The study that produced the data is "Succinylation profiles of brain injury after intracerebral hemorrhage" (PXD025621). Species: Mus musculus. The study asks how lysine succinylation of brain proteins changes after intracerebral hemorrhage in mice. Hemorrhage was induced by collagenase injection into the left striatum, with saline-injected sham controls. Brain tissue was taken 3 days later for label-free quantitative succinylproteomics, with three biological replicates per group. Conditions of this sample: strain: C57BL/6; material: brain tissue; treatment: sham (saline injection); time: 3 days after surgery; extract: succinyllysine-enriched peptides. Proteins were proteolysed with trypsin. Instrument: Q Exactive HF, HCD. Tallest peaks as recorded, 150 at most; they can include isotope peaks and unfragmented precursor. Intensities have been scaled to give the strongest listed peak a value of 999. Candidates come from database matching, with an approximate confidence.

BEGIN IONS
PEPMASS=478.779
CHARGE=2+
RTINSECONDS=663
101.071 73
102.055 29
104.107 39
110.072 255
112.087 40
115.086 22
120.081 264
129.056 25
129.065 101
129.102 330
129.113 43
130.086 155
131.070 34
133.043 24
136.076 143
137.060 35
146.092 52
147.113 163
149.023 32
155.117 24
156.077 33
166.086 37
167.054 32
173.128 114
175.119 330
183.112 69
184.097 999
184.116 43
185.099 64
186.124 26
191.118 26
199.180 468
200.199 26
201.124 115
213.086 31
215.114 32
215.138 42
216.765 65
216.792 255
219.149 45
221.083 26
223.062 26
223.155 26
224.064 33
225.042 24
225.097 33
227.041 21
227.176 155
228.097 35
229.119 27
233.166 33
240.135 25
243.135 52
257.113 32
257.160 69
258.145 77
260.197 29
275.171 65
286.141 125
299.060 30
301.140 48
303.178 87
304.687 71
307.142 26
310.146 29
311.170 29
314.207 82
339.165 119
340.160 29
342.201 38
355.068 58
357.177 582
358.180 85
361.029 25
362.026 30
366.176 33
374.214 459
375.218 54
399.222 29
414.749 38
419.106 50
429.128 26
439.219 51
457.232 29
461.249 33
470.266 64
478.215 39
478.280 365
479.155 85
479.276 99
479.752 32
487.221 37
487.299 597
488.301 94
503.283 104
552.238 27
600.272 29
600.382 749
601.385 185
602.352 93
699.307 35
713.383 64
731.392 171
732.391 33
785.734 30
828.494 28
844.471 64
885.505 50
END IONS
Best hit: AGK[Succinyl]LLAQR (almost certain)
Molecular formula: C41H73N13O13
Calculated mass: 955.5451 Da
Intensity explained: 35%
Bonds covered: 7 of 7
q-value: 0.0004
Species: Mus musculus
Residues whose order the peaks leave open: none
Peak identities: y1 = 175.12 | y2 = 303.18 | y3 = 374.21 | y4 = 487.30 | y5 = 600.38 | y6 = 828.49 | y6^2 = 414.75 | y7 = 885.51 | b2 = 129.07 | b3 = 357.18 | b4 = 470.27 | b3-H2O = 339.17 | a2 = 101.07 | GK[Succinyl]L internal = 399.22 | imm. R-NH3 = 112.09 | imm. R = 129.11 | b3+i = 358.18 | y3+i = 375.22 | y4+i = 488.30 | y5+i = 601.39